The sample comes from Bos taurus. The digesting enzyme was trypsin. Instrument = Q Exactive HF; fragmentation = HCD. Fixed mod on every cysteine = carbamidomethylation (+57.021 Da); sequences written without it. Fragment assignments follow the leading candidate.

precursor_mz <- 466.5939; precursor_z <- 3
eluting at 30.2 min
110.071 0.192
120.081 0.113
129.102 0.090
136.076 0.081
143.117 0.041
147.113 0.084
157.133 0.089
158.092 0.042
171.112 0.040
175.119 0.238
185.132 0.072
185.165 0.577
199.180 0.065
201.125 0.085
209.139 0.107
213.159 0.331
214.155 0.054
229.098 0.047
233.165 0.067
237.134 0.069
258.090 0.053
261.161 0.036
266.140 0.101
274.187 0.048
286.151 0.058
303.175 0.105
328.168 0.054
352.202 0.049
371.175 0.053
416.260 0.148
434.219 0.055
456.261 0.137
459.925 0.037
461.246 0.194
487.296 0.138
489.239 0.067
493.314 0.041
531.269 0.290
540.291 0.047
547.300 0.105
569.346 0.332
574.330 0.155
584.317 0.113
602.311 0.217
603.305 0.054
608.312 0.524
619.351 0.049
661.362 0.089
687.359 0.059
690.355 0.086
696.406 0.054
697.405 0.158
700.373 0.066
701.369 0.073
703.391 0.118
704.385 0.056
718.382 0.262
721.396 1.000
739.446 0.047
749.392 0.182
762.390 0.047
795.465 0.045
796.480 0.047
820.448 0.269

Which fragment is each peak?
158.092 -> y1-NH3+ | 175.119 -> y1+ | 266.140 -> y5++ | 286.151 -> y3-NH3+ | 303.175 -> y3+ | 434.219 -> y4+ | 531.269 -> y5+ | 584.317 -> b5+ | 602.311 -> y6+ | 697.405 -> b6+ | 701.369 -> y7+ | 796.480 -> b7+

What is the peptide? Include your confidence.
- KVVPCLVAPMAGR: very strong, 99%
Likely co-fragmented peptide: KPMVILGSSALQR/3 at m/z 467.28, with 416.260 -> y3+ | 456.261 -> b4+ | 487.296 -> y4+ | 569.346 -> b5+ | 574.330 -> y5+ | 661.362 -> y6+ | 718.382 -> y7+